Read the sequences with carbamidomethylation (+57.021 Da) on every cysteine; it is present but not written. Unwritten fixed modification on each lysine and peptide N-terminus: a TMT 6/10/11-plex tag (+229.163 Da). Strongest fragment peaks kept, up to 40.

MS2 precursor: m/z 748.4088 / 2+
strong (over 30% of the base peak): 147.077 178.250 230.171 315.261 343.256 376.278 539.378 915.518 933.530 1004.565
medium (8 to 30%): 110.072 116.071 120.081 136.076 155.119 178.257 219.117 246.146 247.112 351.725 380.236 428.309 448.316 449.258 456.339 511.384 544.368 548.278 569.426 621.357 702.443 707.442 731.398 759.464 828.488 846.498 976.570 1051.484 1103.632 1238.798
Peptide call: LPVYGSSAVM[Oxidation]VQ, confident
Modifications: oxidation on M10
Chemical formula: C64[13C]4H111N14[15N]O20S
Error: +5.0 ppm
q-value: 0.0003
Protein match: ABC transporter substrate-binding protein (Dhaf_1947, B8FR72)
Position in protein: 246-257
Cleavage: one end was not made by the enzyme
Order not fixed by the main ion series: P2-V3
Fragment assignments:
mz,ion
136.076,immonium Y
147.077,y1
219.117,int VM[Oxidation]-CO
230.171,whole tag
246.146,y2
247.112,int VM[Oxidation]
315.261,a1
343.256,b1
511.384,a3
539.378,b3
702.443,b4
759.464,b5
828.488,b6-H2O
846.498,b6
915.518,b7-H2O
933.530,b7
976.570,a8
1004.565,b8
1103.632,b9

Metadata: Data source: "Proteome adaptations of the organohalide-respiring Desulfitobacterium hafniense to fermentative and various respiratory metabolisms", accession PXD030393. The origin of the sample is Desulfitobacterium hafniense DCB-2. Recorded for this sample: strain: DCB-2; material: cells; extract: OFF-Gel peptide fraction; fraction: 05. For digestion, trypsin was used. Acquired on Orbitrap Fusion Lumos with HCD.